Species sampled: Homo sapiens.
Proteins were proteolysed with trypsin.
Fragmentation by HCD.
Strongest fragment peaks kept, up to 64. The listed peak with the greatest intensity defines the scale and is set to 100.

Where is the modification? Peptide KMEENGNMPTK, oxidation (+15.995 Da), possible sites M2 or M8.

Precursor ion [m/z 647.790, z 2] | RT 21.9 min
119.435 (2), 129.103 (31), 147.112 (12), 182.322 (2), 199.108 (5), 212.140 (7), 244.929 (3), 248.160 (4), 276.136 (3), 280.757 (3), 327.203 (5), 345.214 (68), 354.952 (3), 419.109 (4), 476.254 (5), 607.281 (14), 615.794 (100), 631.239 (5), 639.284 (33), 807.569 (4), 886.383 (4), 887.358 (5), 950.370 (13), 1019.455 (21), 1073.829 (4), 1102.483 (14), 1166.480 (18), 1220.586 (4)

Judged by b2 at 276.136, y4 at 476.254 and y9 at 1019.455, the fit is to M2 and not to M8. The modification is assigned to M2: KM[+15.9949]EENGNMPTK.

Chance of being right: 99%
Interpreted peaks:
129.103 → y1-H2O
147.112 → y1
199.108 → int(PT)
212.140 → b2-CH4SO
248.160 → y2
276.136 → b2
327.203 → y3-H2O
345.214 → y3
476.254 → y4
615.794 → prec-CH4SO++
631.239 → b5-NH3
639.284 → prec-NH3++
950.370 → b8
1019.455 → y9
1102.483 → y10-CH4SO
1166.480 → y10